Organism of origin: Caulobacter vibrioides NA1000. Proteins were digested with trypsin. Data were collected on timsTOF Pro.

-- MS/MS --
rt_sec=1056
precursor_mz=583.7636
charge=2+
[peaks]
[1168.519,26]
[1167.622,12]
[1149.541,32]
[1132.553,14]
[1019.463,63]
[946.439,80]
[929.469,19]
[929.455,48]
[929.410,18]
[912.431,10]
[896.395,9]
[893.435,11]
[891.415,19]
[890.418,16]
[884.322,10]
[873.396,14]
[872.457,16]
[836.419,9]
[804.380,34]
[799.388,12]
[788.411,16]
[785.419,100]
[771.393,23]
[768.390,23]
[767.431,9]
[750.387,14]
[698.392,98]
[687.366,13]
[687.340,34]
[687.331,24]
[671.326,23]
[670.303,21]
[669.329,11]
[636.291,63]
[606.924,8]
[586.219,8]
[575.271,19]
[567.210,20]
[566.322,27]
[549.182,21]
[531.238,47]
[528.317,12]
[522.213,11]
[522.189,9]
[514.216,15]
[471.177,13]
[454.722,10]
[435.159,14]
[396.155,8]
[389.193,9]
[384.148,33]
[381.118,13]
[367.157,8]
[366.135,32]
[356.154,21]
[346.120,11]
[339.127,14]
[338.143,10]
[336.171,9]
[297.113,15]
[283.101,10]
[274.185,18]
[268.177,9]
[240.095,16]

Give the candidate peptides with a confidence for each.
1. GYC[+57.0215]VRPASQE: 99%

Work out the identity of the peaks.
531.238 y(5); 687.340 y(6); 946.439 y(8); 381.118 b(3); 636.291 b(5); 804.380 b(7); 891.415 b(8); 1019.463 b(9); 346.120 y(3)-NH3; 514.216 y(5)-NH3; 669.329 y(6)-H2O; 929.410 y(8)-NH3; 873.396 b(8)-H2O

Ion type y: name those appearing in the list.
y5, y6 and y8.

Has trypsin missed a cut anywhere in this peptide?
It has none.